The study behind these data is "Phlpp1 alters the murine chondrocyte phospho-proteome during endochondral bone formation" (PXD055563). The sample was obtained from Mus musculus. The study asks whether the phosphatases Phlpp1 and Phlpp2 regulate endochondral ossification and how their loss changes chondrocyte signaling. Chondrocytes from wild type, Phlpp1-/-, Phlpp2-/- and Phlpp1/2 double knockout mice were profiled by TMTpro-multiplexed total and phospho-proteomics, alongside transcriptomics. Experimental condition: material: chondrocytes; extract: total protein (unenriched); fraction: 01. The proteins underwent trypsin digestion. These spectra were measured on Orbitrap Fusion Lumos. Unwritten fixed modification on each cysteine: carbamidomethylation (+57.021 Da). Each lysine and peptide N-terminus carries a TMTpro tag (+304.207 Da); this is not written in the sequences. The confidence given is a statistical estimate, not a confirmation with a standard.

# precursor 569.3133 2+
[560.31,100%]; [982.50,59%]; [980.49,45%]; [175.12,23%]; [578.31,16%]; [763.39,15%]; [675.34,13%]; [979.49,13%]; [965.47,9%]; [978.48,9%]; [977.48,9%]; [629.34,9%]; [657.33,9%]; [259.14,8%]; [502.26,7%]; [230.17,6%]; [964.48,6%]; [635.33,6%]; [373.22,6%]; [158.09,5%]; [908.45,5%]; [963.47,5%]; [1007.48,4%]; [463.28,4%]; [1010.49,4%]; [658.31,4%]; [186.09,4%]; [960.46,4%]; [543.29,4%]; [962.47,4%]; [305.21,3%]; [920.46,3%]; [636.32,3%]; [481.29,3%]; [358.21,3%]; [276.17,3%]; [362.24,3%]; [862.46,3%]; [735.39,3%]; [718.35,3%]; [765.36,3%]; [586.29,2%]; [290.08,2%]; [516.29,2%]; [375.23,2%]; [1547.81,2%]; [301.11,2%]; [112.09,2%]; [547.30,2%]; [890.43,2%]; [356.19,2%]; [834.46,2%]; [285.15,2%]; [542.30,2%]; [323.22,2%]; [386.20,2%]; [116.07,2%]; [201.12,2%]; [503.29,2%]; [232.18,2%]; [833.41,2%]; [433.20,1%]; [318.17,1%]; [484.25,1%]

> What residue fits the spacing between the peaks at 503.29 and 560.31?
The gap comes to 57.02. The residue that fits is glycine (G), residue mass 57.02.

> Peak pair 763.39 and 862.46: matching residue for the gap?
It works out to 99.07, which fits valine (V) (residue mass 99.07).

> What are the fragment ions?
m/z 175.12: y1
m/z 276.17: y2
m/z 375.23: y3
m/z 503.29: y4
m/z 560.31: y5
m/z 675.34: y6
m/z 362.24: b1
m/z 463.28: b2
m/z 578.31: b3
m/z 635.33: b4
m/z 763.39: b5
m/z 862.46: b6
m/z 158.09: y1-17
m/z 259.14: y2-17
m/z 358.21: y3-17
m/z 542.30: y5-18
m/z 543.29: y5-17
m/z 657.33: y6-18
m/z 658.31: y6-17
m/z 735.39: a5
m/z 834.46: a6
m/z 186.09: internal GQ
m/z 201.12: internal VT
m/z 285.15: internal GQV
m/z 301.11: internal N[Deamidated]GQ
m/z 386.20: internal GQVT
m/z 112.09: immonium R-17
m/z 305.21: tag ion

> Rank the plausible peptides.
GTN[Deamidated]GQVTR
Posterior probability: 99%

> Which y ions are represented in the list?
y1, y2, y3, y4, y5 and y6.